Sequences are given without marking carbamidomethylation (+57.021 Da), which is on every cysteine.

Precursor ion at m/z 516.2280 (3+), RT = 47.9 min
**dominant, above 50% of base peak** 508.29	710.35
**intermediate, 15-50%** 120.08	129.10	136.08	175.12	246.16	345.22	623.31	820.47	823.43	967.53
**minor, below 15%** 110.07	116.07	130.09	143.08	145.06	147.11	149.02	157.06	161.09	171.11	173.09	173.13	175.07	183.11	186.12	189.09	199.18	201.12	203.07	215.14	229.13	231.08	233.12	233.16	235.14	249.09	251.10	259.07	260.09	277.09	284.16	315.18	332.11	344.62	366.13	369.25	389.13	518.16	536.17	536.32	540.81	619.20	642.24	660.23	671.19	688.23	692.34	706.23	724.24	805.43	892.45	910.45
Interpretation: SGDEM(ox)TSLSDYVAR
Estimated probability: 0.99
Other possibilities: none
Calculated monoisotopic mass: 1545.6617 Da
Intensity explained: 70%
Bond coverage: 11 of 13
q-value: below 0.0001
Protein: Histidine kinase/HSP90-like ATPase domain-containing protein (SMACR_04445, A0A8S8ZWW4)
Species: Sordaria macrospora
Measured neutral mass: 1545.662 Da
Peak identities:
| m/z | ion |
|---|---|
| 136.08 | imm Y |
| 145.06 | b2 |
| 161.09 | internal TS-CO |
| 171.11 | internal VA |
| 173.13 | internal SL-CO |
| 175.07 | internal SD-CO |
| 175.12 | y1 |
| 183.11 | internal SL-H2O |
| 189.09 | internal TS |
| 201.12 | internal SL |
| 203.07 | internal SD |
| 229.13 | y2-NH3 |
| 231.08 | internal M(ox)T-H2O |
| 246.16 | y2 |
| 249.09 | internal M(ox)T |
| 259.07 | internal EM(ox)-H2O |
| 260.09 | b3 |
| 277.09 | internal EM(ox) |
| 345.22 | y3 |
| 366.13 | internal SDY |
| 389.13 | b4 |
| 508.29 | y4 |
| 518.16 | b5-H2O |
| 536.17 | b5 |
| 619.20 | b6-H2O |
| 623.31 | y5 |
| 692.34 | y6-H2O |
| 706.23 | b7-H2O |
| 710.35 | y6 |
| 724.24 | b7 |
| 823.43 | y7 |
| 892.45 | y8-H2O |

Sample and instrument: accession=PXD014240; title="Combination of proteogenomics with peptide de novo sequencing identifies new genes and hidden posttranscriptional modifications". Biological source: Sordaria macrospora. Sample conditions: strain: R19027 (wild type); genotype: wild type; genome: PRJNA391581; material: mycelium; time: 7 days; medium: BMM liquid medium; method: trypsin digestion, pH 8. Proteins were proteolysed with trypsin.